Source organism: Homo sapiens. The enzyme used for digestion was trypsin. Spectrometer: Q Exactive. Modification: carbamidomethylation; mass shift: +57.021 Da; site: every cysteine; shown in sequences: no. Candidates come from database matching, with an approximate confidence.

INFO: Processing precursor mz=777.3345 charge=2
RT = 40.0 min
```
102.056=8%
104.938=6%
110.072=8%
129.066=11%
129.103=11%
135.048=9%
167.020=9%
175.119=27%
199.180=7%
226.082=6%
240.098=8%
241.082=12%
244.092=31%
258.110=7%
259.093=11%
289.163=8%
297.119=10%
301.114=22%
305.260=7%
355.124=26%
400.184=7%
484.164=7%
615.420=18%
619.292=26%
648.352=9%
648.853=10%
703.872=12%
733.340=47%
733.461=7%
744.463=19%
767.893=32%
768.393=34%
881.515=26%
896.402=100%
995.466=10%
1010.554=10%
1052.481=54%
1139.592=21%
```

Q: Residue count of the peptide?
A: A total of 14 residues.

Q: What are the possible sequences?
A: EENEGVYNGSWGGR, very high

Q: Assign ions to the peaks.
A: a1 (102.056) | y1 (175.119) | internal EN-H2O (226.082) | b2-H2O (241.082) | internal EN (244.092) | b2 (259.093) | y3 (289.163) | internal NEG (301.114) | b3-H2O (355.124) | internal NEGV (400.184) | b4-H2O (484.164) | y6 (619.292) | y7 (733.340) | y8 (896.402) | y9 (995.466) | y10 (1052.481)

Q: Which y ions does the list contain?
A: y1, y3, y6, y7, y8, y9 and y10.

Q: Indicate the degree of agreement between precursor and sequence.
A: Referenced to the computed m/z of 777.3344, the error is +0.1 ppm.